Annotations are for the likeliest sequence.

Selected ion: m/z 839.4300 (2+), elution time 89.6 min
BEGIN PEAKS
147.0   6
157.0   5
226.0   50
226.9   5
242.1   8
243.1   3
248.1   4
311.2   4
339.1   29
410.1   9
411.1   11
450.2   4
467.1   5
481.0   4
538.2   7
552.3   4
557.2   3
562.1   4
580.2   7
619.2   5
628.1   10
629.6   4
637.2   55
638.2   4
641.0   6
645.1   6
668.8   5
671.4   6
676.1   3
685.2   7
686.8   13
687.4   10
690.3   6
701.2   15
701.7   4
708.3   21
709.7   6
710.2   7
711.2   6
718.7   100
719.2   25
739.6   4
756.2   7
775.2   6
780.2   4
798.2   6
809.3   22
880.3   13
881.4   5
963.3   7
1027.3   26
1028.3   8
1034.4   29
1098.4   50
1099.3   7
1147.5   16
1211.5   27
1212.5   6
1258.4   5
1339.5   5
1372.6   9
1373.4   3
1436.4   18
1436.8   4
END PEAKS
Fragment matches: 147.0 (y1), 248.1 (y2), 411.1 (y3), 637.2 (y5), 708.3 (y6), 809.3 (y7), 880.3 (y8), 1027.3 (y9), 1098.4 (y10), 1211.5 (y11), 1436.4 (y13), 718.7 (y13^2), 775.2 (y14^2), 242.1 (b3), 339.1 (b4), 467.1 (b5), 580.2 (b6), 798.2 (b8), 619.2 (y5-H2O), 690.3 (y6-H2O), 450.2 (b5-NH3), 311.2 (a4), 552.3 (a6), 638.2 (y5 13C), 881.4 (y8 13C), 1028.3 (y9 13C), 1099.3 (y10 13C), 1212.5 (y11 13C)
Best hit: AGIPQIAM[+15.9949]ATAPEYTK
Certainty: 0.99
Formula: C74H120N18O24S
Monoisotopic mass: 1676.8444 Da
Source protein: ABC-type transporter, periplasmic component: HAAT family (H16_A3630, Q0K5N4)
Location: 124-139
Organism: Cupriavidus necator
Measured neutral mass: 1676.845 Da

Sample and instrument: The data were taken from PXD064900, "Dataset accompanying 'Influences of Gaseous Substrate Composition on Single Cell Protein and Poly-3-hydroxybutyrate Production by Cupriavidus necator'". The sample comes from Cupriavidus necator H16. The peptides come from proteins digested with trypsin. Instrument = Orbitrap Fusion Lumos. Fragment masses are of low resolution, good to about 0.5 m/z.